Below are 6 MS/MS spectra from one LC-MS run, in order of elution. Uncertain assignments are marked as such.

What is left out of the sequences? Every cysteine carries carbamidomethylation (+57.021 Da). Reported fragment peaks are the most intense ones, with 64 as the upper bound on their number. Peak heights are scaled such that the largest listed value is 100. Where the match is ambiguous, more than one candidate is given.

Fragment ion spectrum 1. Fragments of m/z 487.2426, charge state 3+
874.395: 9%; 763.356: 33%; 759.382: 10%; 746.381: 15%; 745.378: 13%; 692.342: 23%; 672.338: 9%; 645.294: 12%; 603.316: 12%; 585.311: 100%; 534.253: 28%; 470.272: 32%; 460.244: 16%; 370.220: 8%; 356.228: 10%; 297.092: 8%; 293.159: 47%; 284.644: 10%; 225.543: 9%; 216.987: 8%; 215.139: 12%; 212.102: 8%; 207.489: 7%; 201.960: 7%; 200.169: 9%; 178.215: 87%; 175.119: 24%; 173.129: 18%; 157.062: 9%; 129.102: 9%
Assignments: {"y1 +R": 175.119, "y5": 585.311, "y5²⁺": 293.159, "y6 +S": 672.338, "y7 +S": 759.382, "y8 +D": 874.395, "y5-NH3²⁺": 284.644, "a2": 215.139}
Peptide candidates:
1. ELK(gg)TDSSPNQAR	fairly confident
Mods: a diglycine remnant of ubiquitin on K3; Chemical formula: C58H98N20O24; Calculated mass: 1458.7063 Da; Organism: Homo sapiens; Precursor neutral mass: 1458.706 Da

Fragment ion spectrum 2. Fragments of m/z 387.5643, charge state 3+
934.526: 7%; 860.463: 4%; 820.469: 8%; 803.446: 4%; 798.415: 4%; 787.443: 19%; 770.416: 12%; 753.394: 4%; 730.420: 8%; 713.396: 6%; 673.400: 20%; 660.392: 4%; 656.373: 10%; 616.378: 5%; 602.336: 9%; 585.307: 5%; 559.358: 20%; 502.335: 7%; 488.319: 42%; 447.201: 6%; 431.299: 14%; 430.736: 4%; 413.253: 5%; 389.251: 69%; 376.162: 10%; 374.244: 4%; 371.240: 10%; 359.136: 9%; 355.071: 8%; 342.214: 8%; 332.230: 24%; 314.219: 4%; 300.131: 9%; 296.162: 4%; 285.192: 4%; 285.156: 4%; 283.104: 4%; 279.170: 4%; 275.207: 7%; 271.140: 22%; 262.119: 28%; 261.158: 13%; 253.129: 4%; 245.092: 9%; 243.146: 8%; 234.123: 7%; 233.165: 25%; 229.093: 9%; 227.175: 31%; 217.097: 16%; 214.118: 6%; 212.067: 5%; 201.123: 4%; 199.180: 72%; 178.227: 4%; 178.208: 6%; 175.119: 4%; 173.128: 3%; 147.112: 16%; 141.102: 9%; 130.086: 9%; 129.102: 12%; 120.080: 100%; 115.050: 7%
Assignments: {"y1 +K": 147.112, "y2 +K(gg)": 389.251, "y3 +V": 488.319, "y4 +A": 559.358, "y5 +N": 673.400, "y6 +N": 787.443, "b2 +IL": 227.175, "b3 +F": 374.244, "b5 +NN": 602.336, "y1-H2O": 129.102, "y1-NH3": 130.086, "y2-H2O": 371.240, "y5-NH3": 656.373, "y6-NH3": 770.416, "b5-NH3": 585.307, "a2": 199.180, "NN internal": 229.093, "LF-CO internal": 233.165, "FN-CO internal": 234.123, "LF internal": 261.158, "FN internal": 262.119, "NAV internal": 285.156, "NNA internal": 300.131, "VK(gg)-CO internal": 314.219, "VK(gg) internal": 342.214, "FNN internal": 376.162, "AVK(gg) internal": 413.253, "FNNA internal": 447.201, "F immonium": 120.080}
Peptide candidates:
1. ILFNNAVK(gg)K	confident
Mods: a diglycine remnant of ubiquitin on K8; Chemical formula: C53H89N15O14; Calculated mass: 1159.6713 Da; Organism: Homo sapiens; Precursor neutral mass: 1159.671 Da

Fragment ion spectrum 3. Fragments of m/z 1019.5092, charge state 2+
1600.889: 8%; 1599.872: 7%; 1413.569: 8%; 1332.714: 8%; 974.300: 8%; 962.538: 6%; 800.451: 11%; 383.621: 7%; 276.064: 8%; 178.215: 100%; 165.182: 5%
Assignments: {"y8": 962.538, "y10 +QK(gg)": 1332.714, "y13 +PAV": 1599.872, "y13²⁺": 800.451, "b2 +DC": 276.064}
Peptide candidates:
1. DCYPAVQK(gg)TTLVIMER	fairly confident
Mods: a diglycine remnant of ubiquitin on K8; Chemical formula: C87H144N24O28S2; Calculated mass: 2037.0023 Da; Organism: Homo sapiens; Precursor neutral mass: 2037.004 Da

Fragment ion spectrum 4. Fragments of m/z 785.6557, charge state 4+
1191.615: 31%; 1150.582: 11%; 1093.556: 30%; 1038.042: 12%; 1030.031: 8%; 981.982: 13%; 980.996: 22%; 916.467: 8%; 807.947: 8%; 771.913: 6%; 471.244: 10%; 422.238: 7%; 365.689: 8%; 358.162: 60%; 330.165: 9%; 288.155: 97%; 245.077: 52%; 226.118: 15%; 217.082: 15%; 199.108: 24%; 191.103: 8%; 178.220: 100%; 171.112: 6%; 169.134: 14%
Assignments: {"y2 +TA": 191.103, "y3 +P": 288.155, "b2 +DE": 245.077, "b3 +I": 358.162, "b4 +L": 471.244, "b21²⁺": 1150.582, "a2": 217.082, "a3": 330.165, "PT-CO internal": 171.112, "PT internal": 199.108, "PQ internal": 226.118, "PQPV internal": 422.238}
Peptide candidates:
1. DEILPTTPISEQK(gg)GGKPEPPAMPQPVPTA	doubtful
2. DEILPTTPISEQKGGK(gg)PEPPAMPQPVPTA	doubtful
These differ only in where the modification sits.
Precursor neutral mass: 3138.594 Da

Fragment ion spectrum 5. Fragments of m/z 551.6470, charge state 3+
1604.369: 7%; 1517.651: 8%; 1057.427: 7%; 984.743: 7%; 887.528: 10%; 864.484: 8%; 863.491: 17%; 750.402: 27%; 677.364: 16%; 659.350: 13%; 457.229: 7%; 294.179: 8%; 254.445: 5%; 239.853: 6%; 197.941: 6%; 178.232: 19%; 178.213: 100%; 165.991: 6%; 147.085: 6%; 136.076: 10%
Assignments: {"y2 +FK": 294.179, "y6": 750.402, "y7 +L": 863.491, "b5": 677.364, "b5-H2O": 659.350, "LDEV internal": 457.229, "Y immonium": 136.076}
Peptide candidates:
1. K(gg)ALYSILDEVIFK	fairly confident
Mods: a diglycine remnant of ubiquitin on K1; Chemical formula: C78H125N17O22; Calculated mass: 1651.9185 Da; Organism: Homo sapiens; Precursor neutral mass: 1651.919 Da

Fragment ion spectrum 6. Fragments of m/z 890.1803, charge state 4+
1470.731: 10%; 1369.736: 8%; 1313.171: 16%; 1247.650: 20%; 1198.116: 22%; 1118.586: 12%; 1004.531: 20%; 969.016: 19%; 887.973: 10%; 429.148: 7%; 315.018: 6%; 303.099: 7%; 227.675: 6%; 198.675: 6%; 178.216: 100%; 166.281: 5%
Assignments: {"y16²⁺": 969.016, "y17²⁺ +A": 1004.531, "y20²⁺ +CNL": 1198.116, "y21²⁺ +V": 1247.650, "y22²⁺ +M": 1313.171, "b2 +(ac)-ME": 303.099}
Peptide candidates:
1. (ac)-MEGCVSNLMVCNLAYSGKLEELK(gg)ESILADK	doubtful
2. (ac)-MEGCVSNLMVCNLAYSGK(gg)LEELKESILADK	doubtful
3. (ac)-MEGCVSNLMVCNLAYSGKLEELKESILADK(gg)	doubtful
These differ only in where the modification sits.
Precursor neutral mass: 3556.692 Da

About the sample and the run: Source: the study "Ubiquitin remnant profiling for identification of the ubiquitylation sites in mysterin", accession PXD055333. The sample is from Homo sapiens. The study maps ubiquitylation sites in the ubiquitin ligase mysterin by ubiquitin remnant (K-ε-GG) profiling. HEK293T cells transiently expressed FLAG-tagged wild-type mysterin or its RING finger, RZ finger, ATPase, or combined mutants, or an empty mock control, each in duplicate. The sample: strain: HEK293T; material: cells; genotype: mysterin wild type overexpression; extract: K-ε-GG ubiquitin remnant peptide enrichment. The proteins had been digested by trypsin. Spectra were acquired by HCD fragmentation; the instrument was Orbitrap Fusion Lumos.